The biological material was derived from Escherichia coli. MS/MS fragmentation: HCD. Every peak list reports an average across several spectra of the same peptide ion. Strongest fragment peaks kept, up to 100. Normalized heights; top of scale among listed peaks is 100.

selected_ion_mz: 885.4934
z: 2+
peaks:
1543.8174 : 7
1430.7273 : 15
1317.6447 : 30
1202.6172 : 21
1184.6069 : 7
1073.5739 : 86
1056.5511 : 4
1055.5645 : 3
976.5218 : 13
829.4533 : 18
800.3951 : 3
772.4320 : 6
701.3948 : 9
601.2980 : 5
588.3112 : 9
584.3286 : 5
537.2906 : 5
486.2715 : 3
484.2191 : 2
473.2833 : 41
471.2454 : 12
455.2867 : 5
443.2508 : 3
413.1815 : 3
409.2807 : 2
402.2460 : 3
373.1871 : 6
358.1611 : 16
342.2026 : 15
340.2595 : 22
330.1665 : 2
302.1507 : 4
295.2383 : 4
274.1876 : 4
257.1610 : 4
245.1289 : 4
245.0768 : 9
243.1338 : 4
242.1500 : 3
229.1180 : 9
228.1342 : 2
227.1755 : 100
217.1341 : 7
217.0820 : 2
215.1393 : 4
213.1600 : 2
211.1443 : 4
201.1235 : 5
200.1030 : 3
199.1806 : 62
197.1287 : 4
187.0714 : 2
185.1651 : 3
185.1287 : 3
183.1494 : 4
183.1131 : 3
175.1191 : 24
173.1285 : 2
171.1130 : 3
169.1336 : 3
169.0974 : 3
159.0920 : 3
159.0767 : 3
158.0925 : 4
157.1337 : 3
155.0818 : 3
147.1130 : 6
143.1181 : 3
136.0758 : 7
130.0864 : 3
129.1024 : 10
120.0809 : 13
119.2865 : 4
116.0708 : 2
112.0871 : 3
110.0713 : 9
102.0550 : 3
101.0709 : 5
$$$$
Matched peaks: y(1) +R 175.1191, y(2) +V 274.1876, y(3) +Q 402.2460, y(4) +A 473.2833, y(5) +D 588.3112, y(6) +L 701.3948, y(7) +A 772.4320, y(8) +G 829.4533, y(9) +F 976.5218, y(10) +P 1073.5739, y(10)^2 537.2906, y(11) +E 1202.6172, y(12) +D 1317.6447, y(13) +L 1430.7273, y(14) +L 1543.8174, b(2) +IL 227.1755, b(3) +L 340.2595, y(1)-NH3 158.0925, y(2)-NH3 257.1610, y(10)-H2O 1055.5645, y(10)-NH3 1056.5511, y(11)-H2O 1184.6069, a(2) 199.1806, int AL-CO 157.1337, int DA-CO 159.0767, int AL 185.1287, int DA 187.0714, int AQ 200.1030, int LD-CO 201.1235, int DE-CO 217.0820, int PF-CO 217.1341, int QV 228.1342, int LD 229.1180, int GAL 242.1500, int DE 245.0768, int PF 245.1289, int PFG 302.1507, int LLD 342.2026, int LDE 358.1611, int PFGA 373.1871, int LLLD 455.2867, int LLDE 471.2454, int PFGAL 486.2715, int PFGALD 601.2980, imm. Q 101.0709, imm. E 102.0550, imm. R-NH3 112.0871, imm. F 120.0809
Candidate peptides:
- ILLLDEPFGALDAQVR (99%)
Mods: none
Chemical formula: C81H132N20O24
Monoisotopic mass: 1768.9723 Da
Bond coverage: 14 of 15
Residues whose order the peaks leave open: none